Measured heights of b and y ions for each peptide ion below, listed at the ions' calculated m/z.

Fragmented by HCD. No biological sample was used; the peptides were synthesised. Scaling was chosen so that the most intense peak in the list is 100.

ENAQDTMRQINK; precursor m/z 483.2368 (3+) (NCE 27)
147.113 9 y1
244.093 6 b2
261.156 10 y2
315.130 1 b3
329.703 5 y5 2+
374.240 3 y3
395.224 11 y6 2+
445.747 37 y7 2+
502.298 3 y4
503.261 100 y8 2+
567.290 47 y9 2+
602.809 77 y10 2+
658.399 1 y5
659.830 14 y11 2+
890.488 1 y7
1005.515 4 y8

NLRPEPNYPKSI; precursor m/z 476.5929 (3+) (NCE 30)
132.102 28 y1
219.134 12 y2
222.644 16 y4 2+
228.134 5 b2
304.176 8 y5 2+
347.229 17 y3
354.195 3 b6 2+
384.235 22 b3
409.724 18 y7 2+
411.217 13 b7 2+
444.282 100 y4
600.822 10 y10 2+
607.345 24 y5
610.331 69 b5
648.838 10 b11 2+
657.364 4 y11 2+
707.383 9 b6
721.388 10 y6
818.441 9 y7
821.426 63 b7
984.490 6 b8

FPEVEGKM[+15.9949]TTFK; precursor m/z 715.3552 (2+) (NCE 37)
147.113 61 y1
245.128 100 b2
294.181 54 y2
374.171 89 b3
395.229 27 y3
414.718 9 y7 2+
473.239 22 b4
496.277 38 y4
528.773 15 y9 2+
602.282 8 b5
641.821 41 y11 2+
643.312 21 y5
771.407 8 y6
787.398 10 b7
828.428 53 y7
957.471 61 y8
1056.539 43 y9
1185.582 31 y10

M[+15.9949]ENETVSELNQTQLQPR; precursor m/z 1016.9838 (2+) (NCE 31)
175.119 8 y1
272.172 60 y2
277.085 25 b2
391.128 20 b3
400.230 24 y3
513.314 17 y4
520.171 20 b4
621.218 10 b5
641.373 15 y5
720.287 5 b6
742.421 24 y6
807.319 2 b7
870.479 17 y7
936.362 1 b8
984.522 43 y8
1049.446 1 b9
1097.606 38 y9
1226.649 24 y10
1313.681 100 y11
1412.749 31 y12
1513.797 20 y13
1642.839 7 y14
1756.882 5 y15

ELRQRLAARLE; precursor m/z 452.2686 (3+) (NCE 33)
148.060 29 y1
342.201 29 b5 2+
414.756 29 y7 2+
478.785 57 y8 2+
488.283 57 y4
559.320 100 y5
672.404 43 y6

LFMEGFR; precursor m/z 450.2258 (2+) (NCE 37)
175.119 32 y1
261.160 14 b2
322.187 3 y2
379.209 49 y3
508.251 37 y4
639.292 100 y5
786.360 38 y6

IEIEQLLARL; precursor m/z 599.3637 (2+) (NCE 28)
243.134 100 b2
288.203 10 y2
356.218 13 b3
357.237 3 y6 2+
359.240 23 y3
421.758 2 y7 2+
472.324 30 y4
478.300 10 y8 2+
485.261 7 b4
533.816 10 b9 2+
542.822 1 y9 2+
585.408 27 y5
613.319 8 b5
713.467 44 y6
726.403 7 b6
839.487 2 b7
842.509 63 y7
955.594 85 y8
1066.625 4 b9
1084.636 19 y9

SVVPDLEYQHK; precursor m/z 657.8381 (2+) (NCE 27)
147.113 2 y1
187.108 46 b2
284.172 2 y2
286.176 15 b3
409.214 1 y6 2+
412.230 1 y3
466.727 2 y7 2+
515.254 100 y8 2+
564.788 29 y9 2+
575.294 4 y4
704.336 4 y5
817.420 6 y6
932.447 5 y7
1029.500 72 y8
1128.568 6 y9

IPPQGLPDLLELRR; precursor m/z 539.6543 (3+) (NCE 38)
175.119 16 y1
211.144 10 b2
222.656 5 y3 2+
343.719 1 y5 2+
400.261 38 y6 2+
444.304 5 y3
457.775 1 y7 2+
493.277 4 b5
506.301 20 y8 2+
562.843 4 y9 2+
573.347 3 y4
591.354 40 y10 2+
655.383 29 y11 2+
703.909 100 y12 2+
752.436 4 y13 2+
799.515 10 y6
818.441 2 b8
1011.595 9 y8
1181.700 2 y10

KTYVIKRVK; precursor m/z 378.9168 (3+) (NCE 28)
147.113 10 y1
367.234 20 b6 2+
371.769 20 y6 2+
402.282 19 y3
453.300 35 y7 2+
492.282 9 b4
494.819 16 b8 2+
503.824 100 y8 2+
530.377 55 y4
643.461 56 y5
742.530 39 y6

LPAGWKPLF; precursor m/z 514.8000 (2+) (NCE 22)
166.086 9 y1
211.144 13 b2
282.181 5 b3
339.203 1 b4
375.719 2 b7 2+
376.223 5 y3
409.732 2 y7 2+
432.261 9 b8 2+
458.258 100 y8 2+
504.318 3 y4
525.282 4 b5
653.377 5 b6
690.397 3 y5
747.419 10 y6
750.430 1 b7
818.456 26 y7
863.514 7 b8
915.509 8 y8

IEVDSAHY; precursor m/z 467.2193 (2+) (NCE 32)
182.081 8 y1
243.134 60 b2
319.140 100 y2
390.177 12 y3
477.209 26 y4
592.236 31 y5
691.305 63 y6
820.347 33 y7

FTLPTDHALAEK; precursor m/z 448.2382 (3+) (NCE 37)
147.113 80 y1
249.123 47 b2
276.155 25 y2
334.690 21 y6 2+
347.193 40 y3
392.203 12 y7 2+
442.727 28 y8 2+
460.277 44 y4
491.254 100 y9 2+
531.314 52 y5
547.796 3 y10 2+
668.373 55 y6
675.335 1 b6
783.400 41 y7
884.447 64 y8
981.500 35 y9